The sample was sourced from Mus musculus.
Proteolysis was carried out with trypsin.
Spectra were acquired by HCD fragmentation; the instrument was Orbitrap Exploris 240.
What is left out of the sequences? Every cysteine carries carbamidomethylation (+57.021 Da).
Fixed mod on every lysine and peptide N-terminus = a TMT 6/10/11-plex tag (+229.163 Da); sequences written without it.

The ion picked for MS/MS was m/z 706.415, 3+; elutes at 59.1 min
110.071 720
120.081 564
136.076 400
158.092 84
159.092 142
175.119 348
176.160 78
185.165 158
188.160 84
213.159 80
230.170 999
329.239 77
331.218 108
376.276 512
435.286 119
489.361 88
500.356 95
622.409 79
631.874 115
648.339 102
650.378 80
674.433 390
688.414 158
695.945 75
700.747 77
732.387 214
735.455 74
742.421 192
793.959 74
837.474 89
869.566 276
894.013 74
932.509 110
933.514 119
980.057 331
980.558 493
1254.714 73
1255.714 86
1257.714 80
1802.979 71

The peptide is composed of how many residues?
15 amino acid residues.

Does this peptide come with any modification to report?
No, nothing to report.

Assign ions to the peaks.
{"158.092": "y1-17", "159.092": "imm. W", "175.119": "y1", "230.170": "intact tag", "331.218": "b1", "631.874": "b7(2+)", "648.339": "b3", "688.414": "b8(2+)", "735.455": "y12(2+)", "742.421": "y7", "793.959": "b10(2+)", "837.474": "b11(2+)", "894.013": "y14(2+)"}

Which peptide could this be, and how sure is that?
TWMVGTKLPNSVLGR [99%]

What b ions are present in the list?
b1, b3, b7, b8, b10 and b11.